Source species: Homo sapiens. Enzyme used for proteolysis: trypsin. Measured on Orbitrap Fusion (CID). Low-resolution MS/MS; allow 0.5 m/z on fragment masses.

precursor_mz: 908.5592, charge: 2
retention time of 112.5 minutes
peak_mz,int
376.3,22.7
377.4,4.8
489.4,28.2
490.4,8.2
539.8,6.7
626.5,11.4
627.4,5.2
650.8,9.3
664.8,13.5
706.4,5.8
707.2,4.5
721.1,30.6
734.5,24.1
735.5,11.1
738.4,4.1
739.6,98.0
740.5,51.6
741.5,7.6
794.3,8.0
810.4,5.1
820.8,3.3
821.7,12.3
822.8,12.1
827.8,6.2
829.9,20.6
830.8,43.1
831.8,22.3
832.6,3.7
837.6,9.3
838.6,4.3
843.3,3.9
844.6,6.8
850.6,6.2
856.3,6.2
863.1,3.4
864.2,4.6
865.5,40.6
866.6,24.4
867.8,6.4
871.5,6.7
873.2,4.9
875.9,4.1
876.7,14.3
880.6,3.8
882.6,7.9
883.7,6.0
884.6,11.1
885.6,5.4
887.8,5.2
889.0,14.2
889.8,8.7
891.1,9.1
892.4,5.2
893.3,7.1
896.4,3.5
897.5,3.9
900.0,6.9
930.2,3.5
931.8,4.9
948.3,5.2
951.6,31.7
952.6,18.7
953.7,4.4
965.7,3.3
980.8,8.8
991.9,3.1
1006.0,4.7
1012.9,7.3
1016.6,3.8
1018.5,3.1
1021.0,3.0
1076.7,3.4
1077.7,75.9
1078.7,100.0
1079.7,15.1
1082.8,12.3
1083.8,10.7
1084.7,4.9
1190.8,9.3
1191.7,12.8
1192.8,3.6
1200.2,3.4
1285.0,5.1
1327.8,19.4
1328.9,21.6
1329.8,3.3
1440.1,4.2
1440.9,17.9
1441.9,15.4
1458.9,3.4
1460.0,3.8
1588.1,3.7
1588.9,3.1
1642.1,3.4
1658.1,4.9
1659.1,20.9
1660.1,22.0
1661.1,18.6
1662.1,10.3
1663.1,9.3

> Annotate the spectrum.
376.3 y1 +K(+229.16)
489.4 y2 +L
626.5 y3 +H
739.6 y4 +L
951.6 y6 +PD
1082.8 y7 +M
1440.1 y8 +K(+229.16)
734.5 b2 +(+229.16)-FK(+229.16)
865.5 b3 +M
1077.7 b5 +PD
1190.8 b6 +L
1327.8 b7 +H
1440.9 b8 +L
837.6 a3
490.4 y2 M+1
627.4 y3 M+1
735.5 b2 M+1
740.5 y4 M+1
866.6 b3 M+1
952.6 y6 M+1
1083.8 y7 M+1
1441.9 b8 M+1

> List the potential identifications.
- (+229.16)-FK(+229.16)MPDLHLK(+229.16) | near certain, 99%

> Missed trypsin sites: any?
Missed sites: 1, after K2.

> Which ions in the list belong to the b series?
b2, b3, b5, b6, b7 and b8.

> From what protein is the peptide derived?
Neuroblast differentiation-associated protein AHNAK (AHNAK, Q09666), residues 4117 to 4125.

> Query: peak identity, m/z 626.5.
That's y3 at m/z 626.5, in other words the last 3 residues (HLK), charge 1+.